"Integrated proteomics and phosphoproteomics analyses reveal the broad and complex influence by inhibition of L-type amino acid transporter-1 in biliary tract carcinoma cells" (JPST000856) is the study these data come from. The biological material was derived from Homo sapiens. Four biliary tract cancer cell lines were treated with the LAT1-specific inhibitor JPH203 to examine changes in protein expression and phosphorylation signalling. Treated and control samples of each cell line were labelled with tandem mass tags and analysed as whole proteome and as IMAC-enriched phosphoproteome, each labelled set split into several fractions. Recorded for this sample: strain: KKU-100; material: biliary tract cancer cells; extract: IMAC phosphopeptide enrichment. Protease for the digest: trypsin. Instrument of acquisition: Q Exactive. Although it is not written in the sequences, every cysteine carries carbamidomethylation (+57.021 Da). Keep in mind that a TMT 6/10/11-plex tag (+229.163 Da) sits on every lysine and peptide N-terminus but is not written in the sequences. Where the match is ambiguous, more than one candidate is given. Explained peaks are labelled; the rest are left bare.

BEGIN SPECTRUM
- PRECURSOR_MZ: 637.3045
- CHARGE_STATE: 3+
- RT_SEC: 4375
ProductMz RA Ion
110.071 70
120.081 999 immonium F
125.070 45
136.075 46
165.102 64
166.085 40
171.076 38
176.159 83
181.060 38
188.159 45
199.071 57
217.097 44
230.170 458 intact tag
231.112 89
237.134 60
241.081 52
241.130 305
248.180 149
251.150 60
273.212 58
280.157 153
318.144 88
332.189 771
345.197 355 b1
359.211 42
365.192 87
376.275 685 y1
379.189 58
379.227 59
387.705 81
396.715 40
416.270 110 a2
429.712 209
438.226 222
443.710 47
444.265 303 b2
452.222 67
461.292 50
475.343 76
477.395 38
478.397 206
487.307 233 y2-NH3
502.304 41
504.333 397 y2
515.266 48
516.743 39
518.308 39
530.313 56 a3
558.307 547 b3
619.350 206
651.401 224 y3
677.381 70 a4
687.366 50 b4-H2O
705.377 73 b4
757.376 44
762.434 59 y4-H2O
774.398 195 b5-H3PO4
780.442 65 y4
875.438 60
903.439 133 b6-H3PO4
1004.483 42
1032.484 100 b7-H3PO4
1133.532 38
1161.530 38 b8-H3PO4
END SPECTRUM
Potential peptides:
1. DVNFS(+79.97)EEEFQK [almost certain]
PTMs: phosphorylation on S5
Formula: C76[13C]8H127N16[15N]2O30P
Calculated mass: 1908.8912 Da
Mass error: +0.2 ppm
Matched intensity: 55%
Bond coverage: 8 of 10
From protein: RILP-like protein 1 (RILPL1, Q5EBL4)
Location: 141-151
Precursor neutral mass: 1908.892 Da
Residues the ladder does not order: S5-E7